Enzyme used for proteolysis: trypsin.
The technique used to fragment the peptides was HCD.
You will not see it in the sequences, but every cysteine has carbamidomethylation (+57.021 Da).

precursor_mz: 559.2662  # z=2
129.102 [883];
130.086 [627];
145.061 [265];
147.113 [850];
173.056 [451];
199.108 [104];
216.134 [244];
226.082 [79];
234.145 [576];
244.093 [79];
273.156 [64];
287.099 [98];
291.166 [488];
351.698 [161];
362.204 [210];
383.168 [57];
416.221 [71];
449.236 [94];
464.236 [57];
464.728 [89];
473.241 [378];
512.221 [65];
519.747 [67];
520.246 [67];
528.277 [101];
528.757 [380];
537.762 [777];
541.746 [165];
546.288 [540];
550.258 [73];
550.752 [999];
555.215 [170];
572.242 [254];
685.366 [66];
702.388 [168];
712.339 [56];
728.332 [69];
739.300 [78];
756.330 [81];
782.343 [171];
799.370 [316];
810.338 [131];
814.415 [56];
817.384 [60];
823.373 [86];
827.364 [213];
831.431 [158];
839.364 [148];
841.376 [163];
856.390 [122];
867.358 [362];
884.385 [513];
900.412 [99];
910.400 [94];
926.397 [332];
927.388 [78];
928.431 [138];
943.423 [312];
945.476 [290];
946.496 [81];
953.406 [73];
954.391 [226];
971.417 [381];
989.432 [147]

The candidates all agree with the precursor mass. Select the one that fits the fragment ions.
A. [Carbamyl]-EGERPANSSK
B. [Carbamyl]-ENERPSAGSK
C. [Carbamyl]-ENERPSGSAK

Option B.

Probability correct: 99%
Ion assignments: 129.102 y(1)-H2O; 130.086 y(1)-NH3; 145.061 a(1); 147.113 y(1); 173.056 b(1); 216.134 y(2)-H2O; 226.082 int. NE-H2O; 234.145 y(2); 244.093 int. NE; 273.156 y(3)-H2O; 287.099 b(2); 291.166 y(3); 351.698 y(7)++; 362.204 y(4); 416.221 y(8)++; 449.236 y(5); 464.236 y(9)-H2O++; 464.728 y(9)-NH3++; 473.241 y(9)++; 528.277 y(6)-H2O; 546.288 y(6); 550.258 precursor-H2O++; 550.752 precursor-NH3++; 555.215 b(4)-NH3; 572.242 b(4); 685.366 y(7)-NH3; 702.388 y(7); 728.332 a(6); 739.300 b(6)-NH3; 756.330 b(6); 799.370 a(7); 810.338 b(7)-NH3; 827.364 b(7); 831.431 y(8); 856.390 a(8); 867.358 b(8)-NH3; 884.385 b(8); 943.423 a(9); 945.476 y(9); 953.406 b(9)-H2O; 954.391 b(9)-NH3; 971.417 b(9)